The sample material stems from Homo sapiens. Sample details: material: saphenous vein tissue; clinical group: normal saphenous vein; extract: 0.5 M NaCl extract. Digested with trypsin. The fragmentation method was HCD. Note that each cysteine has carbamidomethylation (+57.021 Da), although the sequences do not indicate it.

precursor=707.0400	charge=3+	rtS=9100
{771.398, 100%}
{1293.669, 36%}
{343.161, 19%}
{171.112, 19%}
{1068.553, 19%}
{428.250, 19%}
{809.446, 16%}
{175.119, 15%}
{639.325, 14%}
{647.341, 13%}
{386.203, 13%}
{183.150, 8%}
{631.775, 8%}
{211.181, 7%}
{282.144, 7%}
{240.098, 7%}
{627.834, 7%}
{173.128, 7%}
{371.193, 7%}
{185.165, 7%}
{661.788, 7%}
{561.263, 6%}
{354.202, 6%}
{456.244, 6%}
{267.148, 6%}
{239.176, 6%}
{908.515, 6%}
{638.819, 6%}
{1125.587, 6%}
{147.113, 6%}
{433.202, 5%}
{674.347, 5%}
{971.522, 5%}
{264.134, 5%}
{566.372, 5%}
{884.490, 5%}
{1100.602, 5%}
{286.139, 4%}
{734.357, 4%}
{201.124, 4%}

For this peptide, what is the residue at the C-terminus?
Arginine, symbol R.

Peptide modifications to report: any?
No reportable modification.

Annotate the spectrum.
y1 +R at 175.12, y3 +EE at 433.20, y4 +Q at 561.26, y5 +I at 674.35, y6 +P at 771.40, y6(2+) at 386.20, y7 +L at 884.49, y8 +S at 971.52, y9 +P at 1068.55, y10 +G at 1125.59, y12 +PA at 1293.67, y12(2+) at 647.34, b2 +GL at 171.11, b3 +D at 286.14, b4 +G at 343.16, b5 +L at 456.24, a5 at 428.25, int(SL-CO) at 173.13, int(SL) at 201.12, int(IQE) at 371.19

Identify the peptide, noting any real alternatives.
  GLDGLPTTAPAGPSLPIQEER, 99%

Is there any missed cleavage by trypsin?
No missed sites.

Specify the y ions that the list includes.
y1, y3, y4, y5, y6, y7, y8, y9, y10 and y12.